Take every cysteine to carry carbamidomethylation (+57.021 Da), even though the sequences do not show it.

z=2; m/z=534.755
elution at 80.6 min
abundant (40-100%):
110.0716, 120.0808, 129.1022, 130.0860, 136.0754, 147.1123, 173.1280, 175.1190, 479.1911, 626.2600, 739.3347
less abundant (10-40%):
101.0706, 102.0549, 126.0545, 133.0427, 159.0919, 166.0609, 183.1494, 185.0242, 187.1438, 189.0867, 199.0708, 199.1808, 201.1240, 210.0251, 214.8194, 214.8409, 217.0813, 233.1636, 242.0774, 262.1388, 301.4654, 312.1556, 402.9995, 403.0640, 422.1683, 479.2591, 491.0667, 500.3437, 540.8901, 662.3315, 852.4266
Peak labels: 147.1123 is y(1) +K, 262.1388 is y(2) +D, 422.1683 is y(3) +C, 479.1911 is y(4) +G, 626.2600 is y(5) +F, 852.4266 is y(7) +IL, 217.0813 is b(2) +ES, 129.1022 is y(1)-H2O, 130.0860 is y(1)-NH3, 199.0708 is b(2)-H2O, 312.1556 is b(3)-H2O, 102.0549 is a(1), 189.0867 is a(2), 173.1280 is int. SI-CO, 201.1240 is int. SI, 120.0808 is immonium F, 133.0427 is immonium C(cam)
Candidate: ESILFGCDK - confident, 99%
PTMs: only the fixed ones
Molecular formula: C46H73N11O16S
Backbone bonds with an ion: 6 of 8
Order not fixed by the main ion series: E1-S2

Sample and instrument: Material from Sus scrofa domesticus was analysed. enzyme=trypsin. Spectra were recorded on Q Exactive HF using HCD fragmentation.